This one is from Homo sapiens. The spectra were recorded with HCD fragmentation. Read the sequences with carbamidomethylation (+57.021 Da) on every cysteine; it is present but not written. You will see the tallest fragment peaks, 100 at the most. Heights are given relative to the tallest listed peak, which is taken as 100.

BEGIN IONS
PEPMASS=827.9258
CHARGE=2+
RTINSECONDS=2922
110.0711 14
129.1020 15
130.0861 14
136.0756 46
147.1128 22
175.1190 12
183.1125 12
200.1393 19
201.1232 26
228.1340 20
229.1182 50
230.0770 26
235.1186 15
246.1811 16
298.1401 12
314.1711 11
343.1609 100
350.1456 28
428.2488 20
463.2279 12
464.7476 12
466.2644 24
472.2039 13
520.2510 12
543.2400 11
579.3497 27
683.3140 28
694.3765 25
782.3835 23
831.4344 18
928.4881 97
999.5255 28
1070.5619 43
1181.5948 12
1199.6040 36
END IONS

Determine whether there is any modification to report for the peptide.
Nope.

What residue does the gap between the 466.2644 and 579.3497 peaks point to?
Taking the difference yields 113.0853, in agreement with leucine or isoleucine (L/I), residue mass 113.0841.

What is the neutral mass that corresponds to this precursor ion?
1653.837 Da, found by subtracting 1.00728 from the m/z and multiplying the difference by 2.

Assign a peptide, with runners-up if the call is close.
IDNLEAAPHDIGYVK
Est. probability: 99%

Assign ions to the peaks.
b3 = 343.16; y8 = 928.49; b2 = 229.12; Y immonium = 136.08; y10 = 1070.56; y11 = 1199.60; y9 = 999.53; PHDIGY internal = 683.31; PHD internal = 350.15; y5 = 579.35; DN internal = 230.08; a2 = 201.12; y6 = 694.38; y4 = 466.26; y1 = 147.11; NL internal = 228.13; NL-CO internal = 200.14; y7 = 831.43; y2 = 246.18; PH internal = 235.12; y1-H2O = 129.10; H immonium = 110.07; y1-NH3 = 130.09; DNLE internal = 472.20; PHDIG internal = 520.25; y8++ = 464.75; y11-H2O = 1181.59; PHDI internal = 463.23; LEA internal = 314.17

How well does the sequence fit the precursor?
Error +0.5 ppm vs. calculated m/z 827.9254.

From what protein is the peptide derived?
N-acetyl-D-glucosamine kinase (NAGK, Q9UJ70), residues 171 to 185.